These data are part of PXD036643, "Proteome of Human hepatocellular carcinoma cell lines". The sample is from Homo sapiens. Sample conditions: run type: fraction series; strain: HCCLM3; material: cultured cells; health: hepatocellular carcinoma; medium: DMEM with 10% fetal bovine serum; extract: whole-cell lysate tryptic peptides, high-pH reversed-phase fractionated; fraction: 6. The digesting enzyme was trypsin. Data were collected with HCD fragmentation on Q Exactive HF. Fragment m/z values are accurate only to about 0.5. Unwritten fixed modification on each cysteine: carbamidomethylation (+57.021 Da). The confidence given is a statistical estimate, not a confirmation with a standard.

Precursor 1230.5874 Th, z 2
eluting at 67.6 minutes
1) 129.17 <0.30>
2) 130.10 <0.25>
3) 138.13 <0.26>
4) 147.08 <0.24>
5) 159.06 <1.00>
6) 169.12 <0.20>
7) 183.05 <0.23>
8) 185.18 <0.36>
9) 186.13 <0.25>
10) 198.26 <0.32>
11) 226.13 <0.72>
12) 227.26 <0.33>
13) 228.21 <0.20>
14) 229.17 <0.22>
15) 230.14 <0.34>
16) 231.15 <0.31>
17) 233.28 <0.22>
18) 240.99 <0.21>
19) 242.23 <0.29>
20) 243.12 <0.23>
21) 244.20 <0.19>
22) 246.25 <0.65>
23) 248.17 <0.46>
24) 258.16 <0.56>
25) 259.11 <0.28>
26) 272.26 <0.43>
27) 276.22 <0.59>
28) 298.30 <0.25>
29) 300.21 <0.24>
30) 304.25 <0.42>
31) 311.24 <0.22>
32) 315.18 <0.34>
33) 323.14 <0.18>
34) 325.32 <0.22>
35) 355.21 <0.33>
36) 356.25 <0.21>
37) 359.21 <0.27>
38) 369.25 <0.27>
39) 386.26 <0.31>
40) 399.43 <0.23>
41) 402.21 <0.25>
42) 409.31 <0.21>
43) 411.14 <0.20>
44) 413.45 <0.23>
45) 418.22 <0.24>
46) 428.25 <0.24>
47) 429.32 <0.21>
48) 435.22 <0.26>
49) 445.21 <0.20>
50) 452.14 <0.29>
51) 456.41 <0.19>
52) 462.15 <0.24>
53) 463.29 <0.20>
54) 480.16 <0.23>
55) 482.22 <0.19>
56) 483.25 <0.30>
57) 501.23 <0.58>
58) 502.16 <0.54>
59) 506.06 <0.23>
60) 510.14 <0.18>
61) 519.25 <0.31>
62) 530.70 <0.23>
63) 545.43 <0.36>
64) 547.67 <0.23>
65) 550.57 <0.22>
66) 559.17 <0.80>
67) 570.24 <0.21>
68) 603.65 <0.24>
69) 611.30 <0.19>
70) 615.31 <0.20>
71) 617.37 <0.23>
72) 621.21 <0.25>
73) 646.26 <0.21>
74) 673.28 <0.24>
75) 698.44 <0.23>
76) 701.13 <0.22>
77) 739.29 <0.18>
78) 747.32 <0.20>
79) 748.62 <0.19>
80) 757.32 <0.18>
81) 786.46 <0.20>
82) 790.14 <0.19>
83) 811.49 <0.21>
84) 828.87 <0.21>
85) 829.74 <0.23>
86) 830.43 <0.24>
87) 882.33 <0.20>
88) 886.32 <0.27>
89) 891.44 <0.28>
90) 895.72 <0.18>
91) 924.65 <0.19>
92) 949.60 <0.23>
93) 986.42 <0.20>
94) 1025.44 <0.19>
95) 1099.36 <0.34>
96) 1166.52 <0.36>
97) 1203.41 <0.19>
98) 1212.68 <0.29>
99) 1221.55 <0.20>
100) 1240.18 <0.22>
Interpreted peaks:
159.06	W immonium
246.25	y2
276.22	b2
501.23	b4-H2O
258.16	b2-H2O
248.17	a2
545.43	y4
1166.52	y19²⁺
519.25	b4
129.17	y1-H2O
359.21	y3
673.28	y5
462.15	b3
147.08	y1
229.17	y2-NH3
445.21	b3-NH3
786.46	y6
1221.55	parent-H2O²⁺
Ranked matches: {"QFWGGLSQESHEQCIQWIVK": "confident"}
PTMs: only the fixed ones
Calculated mass: 2459.1692 Da
Precursor mass error: -3.6 ppm
Bonds covered: 10 of 19
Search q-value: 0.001
Protein match: Mediator of RNA polymerase II transcription subunit 23 (MED23, Q9ULK4)
Position in protein: 46-65
Neutral mass: 2459.160 Da
Order not shown by the fragments: G5-C14